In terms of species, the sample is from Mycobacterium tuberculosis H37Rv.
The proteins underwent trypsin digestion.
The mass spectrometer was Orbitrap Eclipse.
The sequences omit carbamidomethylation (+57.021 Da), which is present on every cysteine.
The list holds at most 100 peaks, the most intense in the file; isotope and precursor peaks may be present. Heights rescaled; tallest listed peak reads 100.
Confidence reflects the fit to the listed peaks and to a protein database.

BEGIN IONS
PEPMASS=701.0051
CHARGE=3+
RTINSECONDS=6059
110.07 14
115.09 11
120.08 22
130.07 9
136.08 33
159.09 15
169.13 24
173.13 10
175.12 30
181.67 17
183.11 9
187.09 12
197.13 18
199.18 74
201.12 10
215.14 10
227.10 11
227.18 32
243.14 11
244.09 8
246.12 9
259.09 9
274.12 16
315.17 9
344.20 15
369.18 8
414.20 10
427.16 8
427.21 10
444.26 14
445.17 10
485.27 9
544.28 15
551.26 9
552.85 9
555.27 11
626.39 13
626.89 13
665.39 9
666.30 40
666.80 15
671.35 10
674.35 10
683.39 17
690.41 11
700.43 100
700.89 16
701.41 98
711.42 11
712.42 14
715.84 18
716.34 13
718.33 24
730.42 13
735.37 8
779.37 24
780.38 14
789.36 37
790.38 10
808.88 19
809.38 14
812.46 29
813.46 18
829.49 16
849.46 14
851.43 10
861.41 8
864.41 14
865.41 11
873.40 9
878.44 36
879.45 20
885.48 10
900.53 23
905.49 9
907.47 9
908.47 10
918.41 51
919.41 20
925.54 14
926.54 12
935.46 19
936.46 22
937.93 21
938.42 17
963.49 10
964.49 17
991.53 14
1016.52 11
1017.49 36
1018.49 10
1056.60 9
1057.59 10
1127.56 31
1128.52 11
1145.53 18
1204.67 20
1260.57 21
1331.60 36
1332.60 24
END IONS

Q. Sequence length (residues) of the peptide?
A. The peptide has 17 residues.

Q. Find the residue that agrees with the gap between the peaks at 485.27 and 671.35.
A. Between the peaks lies a gap of 186.08, matching tryptophan (W), for which the residue mass is 186.08.

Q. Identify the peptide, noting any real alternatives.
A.
  LLEEWVADQVEAYQHDR (0.99)

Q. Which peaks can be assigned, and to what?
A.
110.07,imm. H
136.08,imm. Y
159.09,imm. W
175.12,y1
199.18,a2
227.18,b2
414.20,internal VADQ
427.21,y3
445.17,internal EEW
485.27,b4
555.27,y4
666.30,y11^2
666.80,y11^2+i
671.35,b5
715.84,y12^2
716.34,y12^2+i
718.33,y5
789.36,y6
808.88,y13^2
809.38,y13^2+i
873.40,y14^2
918.41,y7
919.41,y7+i
937.93,y15^2
938.42,y15^2+i
1017.49,y8
1018.49,y8+i
1128.52,y9-NH3
1145.53,y9
1260.57,y10
1331.60,y11
1332.60,y11+i

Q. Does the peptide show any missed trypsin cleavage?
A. No missed sites.

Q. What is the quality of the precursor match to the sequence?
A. Theory gives m/z 701.0044; the error is then +1.1 ppm.

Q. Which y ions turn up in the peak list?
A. y1, y3, y4, y5, y6, y7, y8, y9, y10, y11, y12, y13, y14 and y15.

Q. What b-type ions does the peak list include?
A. b2, b4 and b5.